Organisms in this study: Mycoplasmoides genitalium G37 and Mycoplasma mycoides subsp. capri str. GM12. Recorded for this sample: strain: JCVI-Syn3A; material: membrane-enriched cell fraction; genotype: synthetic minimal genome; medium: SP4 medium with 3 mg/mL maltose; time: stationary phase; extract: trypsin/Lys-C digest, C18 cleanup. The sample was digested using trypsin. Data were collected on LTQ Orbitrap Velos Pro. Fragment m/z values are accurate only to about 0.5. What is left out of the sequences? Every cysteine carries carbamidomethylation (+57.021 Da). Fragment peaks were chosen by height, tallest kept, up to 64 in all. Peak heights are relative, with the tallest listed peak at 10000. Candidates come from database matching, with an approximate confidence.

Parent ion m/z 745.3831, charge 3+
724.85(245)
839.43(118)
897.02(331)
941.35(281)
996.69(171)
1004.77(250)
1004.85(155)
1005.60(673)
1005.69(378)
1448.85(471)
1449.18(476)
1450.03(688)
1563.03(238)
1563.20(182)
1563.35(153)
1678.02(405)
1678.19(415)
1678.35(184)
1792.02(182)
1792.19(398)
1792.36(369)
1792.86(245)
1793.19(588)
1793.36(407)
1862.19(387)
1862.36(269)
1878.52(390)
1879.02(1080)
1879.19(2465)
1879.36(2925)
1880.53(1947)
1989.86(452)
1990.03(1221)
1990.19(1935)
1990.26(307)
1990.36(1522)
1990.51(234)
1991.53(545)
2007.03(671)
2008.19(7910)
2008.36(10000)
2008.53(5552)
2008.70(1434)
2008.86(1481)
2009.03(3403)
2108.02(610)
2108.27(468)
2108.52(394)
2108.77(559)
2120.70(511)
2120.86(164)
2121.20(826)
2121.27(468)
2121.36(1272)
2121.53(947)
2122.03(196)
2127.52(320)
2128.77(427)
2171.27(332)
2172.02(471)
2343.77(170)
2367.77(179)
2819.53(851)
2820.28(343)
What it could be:
1) ILESNDLGLLDFTYEINHK 0.90
Calculated mass: 2233.1267 Da | Explained intensity: 32% | Bonds covered: 7 of 18 | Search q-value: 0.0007 | From protein: Small ribosomal subunit protein bS6 (rpsF, Q6MUK4) | Residues whose order the peaks leave open: G8-K19
Assignments: [(1004.77, "y17++"), (1450.03, "y12+"), (1563.03, "y13+"), (1678.19, "y14+"), (1792.19, "y15+"), (1862.19, "y16-NH3+"), (1879.36, "y16+"), (1880.53, "y16+ isotope"), (1990.19, "y17-H2O+"), (2008.36, "y17+"), (2121.36, "y18+")]